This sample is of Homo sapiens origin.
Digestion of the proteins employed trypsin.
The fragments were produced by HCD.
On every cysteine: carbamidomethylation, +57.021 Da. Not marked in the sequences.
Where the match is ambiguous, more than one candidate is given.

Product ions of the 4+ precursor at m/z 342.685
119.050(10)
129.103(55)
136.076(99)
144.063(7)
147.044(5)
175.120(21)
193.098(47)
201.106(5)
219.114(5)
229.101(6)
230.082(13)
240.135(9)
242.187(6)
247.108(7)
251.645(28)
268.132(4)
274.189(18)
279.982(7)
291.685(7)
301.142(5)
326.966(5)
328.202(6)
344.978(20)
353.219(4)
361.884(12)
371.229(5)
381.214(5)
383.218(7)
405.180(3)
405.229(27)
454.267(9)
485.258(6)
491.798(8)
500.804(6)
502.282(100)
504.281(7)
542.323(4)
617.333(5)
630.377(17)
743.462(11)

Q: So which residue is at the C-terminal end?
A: Arginine (R).

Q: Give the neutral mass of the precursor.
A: The expression (m/z − 1.00728) × 4 evaluates to 1366.711 Da.

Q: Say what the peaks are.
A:
y1 +R 175.120
y2 +V 274.189
y3 +M 405.229
y4 +P 502.282
y4 2+ 251.645
y5 +K 630.377
y6 +I 743.462
y8 2+ +EK 500.804
y9 3+ +M[Oxidation] 383.218
y4-NH3 485.258
y8-H2O 2+ 491.798
a2 193.098
int. PM-CO 201.106
int. PM 229.101
int. KI 242.187
int. EKI-H2O 353.219
int. EKI 371.229
int. M[Oxidation]EK 405.180
immonium Y 136.076

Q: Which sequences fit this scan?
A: GYM[Oxidation]EKIKPMVR
Estimated confidence: 99%

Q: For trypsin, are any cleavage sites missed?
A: Number missed: 1, directly after K5.

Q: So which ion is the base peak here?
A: Peak at m/z 502.282, assigned y4: the last 4 residues (PMVR), charge 1+.

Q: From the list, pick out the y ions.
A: y1, y2, y3, y4, y5, y6, y8 and y9.

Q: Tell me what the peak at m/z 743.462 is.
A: m/z 743.462 is assigned as y6, that is, the last 6 residues (IKPMVR), charge 1+.